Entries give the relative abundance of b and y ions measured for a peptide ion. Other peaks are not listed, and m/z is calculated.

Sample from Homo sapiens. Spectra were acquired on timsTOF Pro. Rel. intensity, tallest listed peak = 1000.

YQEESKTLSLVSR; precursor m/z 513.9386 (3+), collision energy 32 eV
474.303/368 y4
561.336/488 y5
674.420/392 y6
775.467/1000 y7
990.594/528 y9
1119.637/288 y10
1248.679/344 y11

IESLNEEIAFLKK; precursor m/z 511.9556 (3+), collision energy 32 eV
275.208/74 y2
388.292/810 y3
535.360/74 y4
606.397/471 y5
719.481/1000 y6
848.524/339 y7
977.567/595 y8

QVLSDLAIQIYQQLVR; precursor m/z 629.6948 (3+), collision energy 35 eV
341.218/411 b3
387.271/326 y3
403.730/1000 y6++
515.330/979 y4
543.277/560 b5
643.389/738 y5
656.361/255 b6
727.398/440 b7
806.452/603 y6
840.483/340 b8
919.536/582 y7
968.541/489 b9
1047.595/511 y8
1459.827/234 y12

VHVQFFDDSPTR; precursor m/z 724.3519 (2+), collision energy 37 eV
460.251/676 y4
611.330/1000 b5
690.305/648 y6
758.398/815 b6
837.374/389 y7
873.425/704 b7
984.442/269 y8
988.452/463 b8
1112.501/407 y9
1211.569/871 y10